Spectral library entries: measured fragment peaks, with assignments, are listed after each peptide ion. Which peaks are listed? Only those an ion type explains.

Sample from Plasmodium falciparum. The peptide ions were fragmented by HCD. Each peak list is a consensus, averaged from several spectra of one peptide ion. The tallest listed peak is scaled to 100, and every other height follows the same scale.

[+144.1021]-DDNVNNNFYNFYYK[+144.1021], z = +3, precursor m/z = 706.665
136.0754 100 = Y immonium
145.1080 19 = cleaved tag
229.0932 20 = internal NN
230.0765 8 = internal DN
234.1239 17 = internal NF-CO
262.1187 11 = internal NF
278.1135 16 = internal YN
291.2150 97 = y1+
375.1637 18 = b2+
425.1825 15 = internal NFY
454.2790 94 = y2+
489.2071 59 = b3+
560.2810 19 = a4+
588.2756 51 = b4+
617.3433 54 = y3+
702.3185 31 = b5+
764.4127 24 = y4+
816.3620 23 = b6+
861.4268 9 = y5-NH3+
878.4556 26 = y5+
913.3787 12 = b7-NH3+
930.4054 31 = b7+
1041.5193 16 = y6+
1077.4742 11 = b8+
Probability correct: 99%

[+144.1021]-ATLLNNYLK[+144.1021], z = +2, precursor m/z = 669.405
136.0758 19 = Y immonium
145.1080 36 = cleaved tag
188.1504 17 = a1+
215.1390 5 = internal TL
216.1456 18 = b1+
228.1344 5 = internal LN
229.0933 9 = internal NN
291.2152 100 = y1+
299.1841 8 = b2-H2O+
317.1947 30 = b2+
342.1777 5 = internal LNN
392.1552 7 = internal NNY
402.2840 20 = a3+
404.2996 38 = y2+
412.2684 9 = b3-H2O+
430.2790 40 = b3+
515.3686 4 = a4+
543.3637 13 = b4+
567.3636 15 = y3+
657.4063 10 = b5+
660.8962 6 = precursor-NH3++
681.4068 11 = y4+
771.4496 10 = b6+
778.4270 5 = y5-NH3+
795.4498 19 = y5+
908.5341 14 = y6+
934.5127 4 = b7+
1021.6216 4 = y7+
1122.6704 5 = y8+
Probability correct: 99%

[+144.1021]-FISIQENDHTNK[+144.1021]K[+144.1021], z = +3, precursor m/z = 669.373
145.1087 27 = cleaved tag
291.2145 46 = y1+
292.1771 12 = b1+
389.7545 21 = y4++
405.2625 15 = b2+
449.2792 48 = y5-H2O++
458.2841 100 = y5++
474.2833 41 = b3-H2O+
492.2939 16 = b3+
515.7950 14 = y6++
563.4114 21 = y2+
572.8196 21 = y7++
587.3673 28 = b4-H2O+
637.3347 19 = y8++
663.3688 52 = precursor-H2O+++
677.4547 29 = y3+
692.8588 16 = y9-NH3++
701.3672 11 = y9++
733.4374 12 = b5+
757.9119 11 = y10++
778.5031 35 = y4+
792.9178 10 = y11-NH3++
801.4262 37 = y11++
857.9682 28 = y12++
915.5579 11 = y5+
1091.5469 10 = b8+
Probability correct: 99%

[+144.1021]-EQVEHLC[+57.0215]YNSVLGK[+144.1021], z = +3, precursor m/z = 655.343
110.0713 15 = H immonium
136.0757 9 = Y immonium
145.1088 14 = cleaved tag
291.2148 37 = y1+
348.2361 75 = y2+
384.1937 42 = b5++
402.2094 20 = b2+
440.7358 15 = b6++
461.3203 96 = y3+
501.2793 22 = b3+
520.7513 31 = b7++
560.3886 29 = y4+
630.3212 100 = b4+
647.4210 40 = y5+
649.3356 10 = precursor-H2O+++
649.6693 17 = precursor-NH3+++
659.3024 19 = b9++
693.8143 20 = b10-H2O++
702.8203 9 = b10++
739.3864 9 = a5+
761.4649 23 = y6+
767.3802 35 = b5+
880.4636 15 = b6+
924.5257 15 = y7+
Probability correct: 99%